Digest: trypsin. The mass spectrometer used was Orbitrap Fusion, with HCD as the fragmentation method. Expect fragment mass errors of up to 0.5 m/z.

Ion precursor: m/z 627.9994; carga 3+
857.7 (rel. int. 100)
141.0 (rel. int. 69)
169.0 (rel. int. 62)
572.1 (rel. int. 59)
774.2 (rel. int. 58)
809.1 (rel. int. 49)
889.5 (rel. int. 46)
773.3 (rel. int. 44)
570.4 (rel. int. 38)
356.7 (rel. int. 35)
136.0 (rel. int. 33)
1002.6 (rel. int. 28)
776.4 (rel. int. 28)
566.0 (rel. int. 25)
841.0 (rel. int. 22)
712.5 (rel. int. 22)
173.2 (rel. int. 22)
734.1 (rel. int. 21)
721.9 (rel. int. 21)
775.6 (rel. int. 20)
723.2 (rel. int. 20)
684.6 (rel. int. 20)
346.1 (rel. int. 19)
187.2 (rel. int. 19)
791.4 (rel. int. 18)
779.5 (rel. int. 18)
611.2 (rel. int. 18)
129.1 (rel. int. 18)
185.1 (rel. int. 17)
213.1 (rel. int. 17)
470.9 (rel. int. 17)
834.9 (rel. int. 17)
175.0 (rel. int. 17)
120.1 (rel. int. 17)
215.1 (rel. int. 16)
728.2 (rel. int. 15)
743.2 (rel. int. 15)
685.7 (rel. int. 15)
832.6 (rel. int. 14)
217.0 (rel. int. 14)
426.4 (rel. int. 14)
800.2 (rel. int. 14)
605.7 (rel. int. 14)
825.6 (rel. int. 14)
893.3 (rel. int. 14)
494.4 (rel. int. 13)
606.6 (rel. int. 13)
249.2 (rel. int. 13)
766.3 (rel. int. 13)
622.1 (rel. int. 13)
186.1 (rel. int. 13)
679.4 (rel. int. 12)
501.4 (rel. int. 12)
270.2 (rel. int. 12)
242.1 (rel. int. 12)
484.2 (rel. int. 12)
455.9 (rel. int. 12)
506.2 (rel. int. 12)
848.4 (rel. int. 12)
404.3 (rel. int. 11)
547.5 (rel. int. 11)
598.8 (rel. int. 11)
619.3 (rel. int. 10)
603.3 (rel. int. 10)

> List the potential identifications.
{"PAPATSFAHLDATTVLNR": "firm, 99%"}

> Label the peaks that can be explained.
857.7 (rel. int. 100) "y16++"
141.0 (rel. int. 69) "a2"
169.0 (rel. int. 62) "b2"
572.1 (rel. int. 59) "y16+++"
774.2 (rel. int. 58) "y7"
809.1 (rel. int. 49) "y15++"
889.5 (rel. int. 46) "y8"
773.3 (rel. int. 44) "y14++"
570.4 (rel. int. 38) "y10++"
356.7 (rel. int. 35) "unknown"
136.0 (rel. int. 33) "unknown"
1002.6 (rel. int. 28) "y9"
776.4 (rel. int. 28) "unknown"
566.0 (rel. int. 25) "unknown"
841.0 (rel. int. 22) "unknown"
712.5 (rel. int. 22) "unknown"
173.2 (rel. int. 22) "unknown"
734.1 (rel. int. 21) "unknown"
721.9 (rel. int. 21) "unknown"
775.6 (rel. int. 20) "unknown"
723.2 (rel. int. 20) "unknown"
684.6 (rel. int. 20) "unknown"
346.1 (rel. int. 19) "unknown"
187.2 (rel. int. 19) "unknown"
791.4 (rel. int. 18) "unknown"
779.5 (rel. int. 18) "unknown"
611.2 (rel. int. 18) "unknown"
129.1 (rel. int. 18) "unknown"
185.1 (rel. int. 17) "unknown"
213.1 (rel. int. 17) "unknown"
470.9 (rel. int. 17) "unknown"
834.9 (rel. int. 17) "unknown"
175.0 (rel. int. 17) "y1"
120.1 (rel. int. 17) "imm. F"
215.1 (rel. int. 16) "unknown"
728.2 (rel. int. 15) "unknown"
743.2 (rel. int. 15) "b8"
685.7 (rel. int. 15) "unknown"
832.6 (rel. int. 14) "unknown"
217.0 (rel. int. 14) "unknown"
426.4 (rel. int. 14) "unknown"
800.2 (rel. int. 14) "unknown"
605.7 (rel. int. 14) "y11++"
825.6 (rel. int. 14) "unknown"
893.3 (rel. int. 14) "y17++"
494.4 (rel. int. 13) "unknown"
606.6 (rel. int. 13) "unknown"
249.2 (rel. int. 13) "unknown"
766.3 (rel. int. 13) "unknown"
622.1 (rel. int. 13) "prec-H2O+++"
186.1 (rel. int. 13) "unknown"
679.4 (rel. int. 12) "y12++"
501.4 (rel. int. 12) "y4"
270.2 (rel. int. 12) "unknown"
242.1 (rel. int. 12) "unknown"
484.2 (rel. int. 12) "unknown"
455.9 (rel. int. 12) "unknown"
506.2 (rel. int. 12) "unknown"
848.4 (rel. int. 12) "unknown"
404.3 (rel. int. 11) "unknown"
547.5 (rel. int. 11) "unknown"
598.8 (rel. int. 11) "unknown"
619.3 (rel. int. 10) "unknown"
603.3 (rel. int. 10) "unknown"

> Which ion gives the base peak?
Ion y16++ is the peak at m/z 857.7: the last 16 residues (PATSFAHLDATTVLNR), charge 2+.

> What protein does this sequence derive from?
ATP synthase subunit beta (atpD, A0A147J474, Sphingomonas sanguinis), residues 333 to 350 (other genes whose proteins hold it: 1).